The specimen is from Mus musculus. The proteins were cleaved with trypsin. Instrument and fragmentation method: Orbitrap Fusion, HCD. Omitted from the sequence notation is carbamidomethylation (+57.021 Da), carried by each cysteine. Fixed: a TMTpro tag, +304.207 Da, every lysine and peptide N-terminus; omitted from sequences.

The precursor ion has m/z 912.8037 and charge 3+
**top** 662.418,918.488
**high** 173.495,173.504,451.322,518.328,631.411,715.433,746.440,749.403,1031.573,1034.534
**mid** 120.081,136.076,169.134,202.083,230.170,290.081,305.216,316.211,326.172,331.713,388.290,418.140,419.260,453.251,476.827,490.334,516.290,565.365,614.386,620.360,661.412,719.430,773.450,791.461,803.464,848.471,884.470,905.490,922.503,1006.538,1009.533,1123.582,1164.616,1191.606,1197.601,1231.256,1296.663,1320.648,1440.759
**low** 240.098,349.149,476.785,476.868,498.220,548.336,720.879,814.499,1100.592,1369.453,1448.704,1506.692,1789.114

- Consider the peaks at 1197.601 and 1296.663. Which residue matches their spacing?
  The distance between the peaks is 99.062, which fits the residue mass of valine (V), 99.068.

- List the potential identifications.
  ISDVEGEYVPVEGDEVTYK [0.99]

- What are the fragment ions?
  * 451.322 = y1
* 614.386 = y2
* 715.433 = y3
* 814.499 = y4
* 1440.759 = y10
* 720.879 = y10^2+
* 620.360 = b3
* 719.430 = b4
* 848.471 = b5
* 905.490 = b6
* 1034.534 = b7
* 1197.601 = b8
* 1296.663 = b9
* 1006.538 = a7
* 326.172 = int(PVE)
* 498.220 = int(PVEGD)
* 136.076 = imm. Y
* 305.216 = tag ion

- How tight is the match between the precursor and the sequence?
  Against the calculated m/z of 912.8086, the error is -5.3 ppm.

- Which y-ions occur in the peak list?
  y1, y2, y3, y4 and y10.

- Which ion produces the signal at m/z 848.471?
  At m/z 848.471 the ion is b5, which denotes the first 5 residues (ISDVE), charge 1+.

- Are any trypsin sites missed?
  None were missed.